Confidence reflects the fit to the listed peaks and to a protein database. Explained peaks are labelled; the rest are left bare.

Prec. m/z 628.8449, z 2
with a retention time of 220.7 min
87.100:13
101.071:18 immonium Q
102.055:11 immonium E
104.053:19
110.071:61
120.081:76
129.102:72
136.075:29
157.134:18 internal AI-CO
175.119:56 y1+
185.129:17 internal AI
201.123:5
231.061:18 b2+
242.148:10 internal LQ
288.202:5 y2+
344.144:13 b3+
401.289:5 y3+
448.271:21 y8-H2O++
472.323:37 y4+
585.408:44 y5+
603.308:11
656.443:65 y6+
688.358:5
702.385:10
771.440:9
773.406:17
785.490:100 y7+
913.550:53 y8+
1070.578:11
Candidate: DDLQEAIALLR
Probability: 99%
Calculated monoisotopic mass: 1255.6772 Da | Share of listed intensity explained: 59% | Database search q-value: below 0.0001 | Protein match: Nucleotide-binding protein PP_1352 (PP_1352, P59560) | Protein positions: 136-146 | Observed mass: 1255.675 Da | Residues whose order the peaks leave open: none

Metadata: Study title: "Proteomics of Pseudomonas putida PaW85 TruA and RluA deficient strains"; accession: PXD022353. The sample was prepared from Pseudomonas putida KT2440. The sample: strain: PaW85 (KT2440 isogenic); material: whole cells; genotype: truA deletion; medium: M9 glucose + casamino acids; time: mid-log phase. The peptides come from proteins digested with trypsin. Spectra from LTQ Orbitrap XL.